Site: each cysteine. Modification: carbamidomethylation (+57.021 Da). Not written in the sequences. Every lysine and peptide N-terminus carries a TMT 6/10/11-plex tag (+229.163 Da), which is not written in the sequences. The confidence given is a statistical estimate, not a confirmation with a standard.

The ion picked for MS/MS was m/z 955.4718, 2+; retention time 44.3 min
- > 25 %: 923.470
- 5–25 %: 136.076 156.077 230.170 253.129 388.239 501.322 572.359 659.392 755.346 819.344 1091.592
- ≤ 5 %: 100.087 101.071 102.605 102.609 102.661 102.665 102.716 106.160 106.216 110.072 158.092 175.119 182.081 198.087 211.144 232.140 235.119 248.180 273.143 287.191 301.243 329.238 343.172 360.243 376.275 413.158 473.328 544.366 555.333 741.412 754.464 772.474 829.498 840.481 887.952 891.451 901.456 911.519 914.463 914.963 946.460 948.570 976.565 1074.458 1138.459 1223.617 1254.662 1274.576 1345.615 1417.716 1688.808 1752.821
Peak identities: 136.076 is Y immonium | 158.092 is y1-NH3 | 175.119 is y1 | 230.170 is intact tag | 232.140 is y2 | 287.191 is b1 | 360.243 is a2 | 388.239 is b2 | 473.328 is a3 | 501.322 is b3 | 544.366 is a4 | 572.359 is b4 | 659.392 is b5 | 754.464 is b6-H2O | 755.346 is y6-CH4SO | 772.474 is b6 | 819.344 is y6 | 829.498 is b7 | 923.470 is precursor-CH4SO 2+ | 946.460 is precursor-H2O 2+ | 948.570 is a8 | 976.565 is b8 | 1074.458 is y9-CH4SO | 1091.592 is b9 | 1138.459 is y9 | 1254.662 is b10 | 1274.576 is y11-CH4SO | 1345.615 is y12-CH4SO | 1417.716 is b11
Top hit: GTLASLGFDYYNM[Oxidation]GR
Match probability: 0.99
PTMs: oxidation on M13 | Mass error: +2.5 ppm | Share of listed intensity explained: 72% | Backbone bonds with an ion: 13 of 14 | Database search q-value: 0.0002 | Neutral mass: 1908.929 Da | Order taken from the database: N12-M13

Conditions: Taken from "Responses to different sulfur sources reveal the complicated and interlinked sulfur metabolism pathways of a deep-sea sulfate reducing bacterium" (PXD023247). Source species: Oceanidesulfovibrio marinus. Conditions of this sample: run type: fraction series; strain: CS1; material: cells. The peptides result from digestion with trypsin. The instrument was Q Exactive Plus, and the fragmentation method was HCD.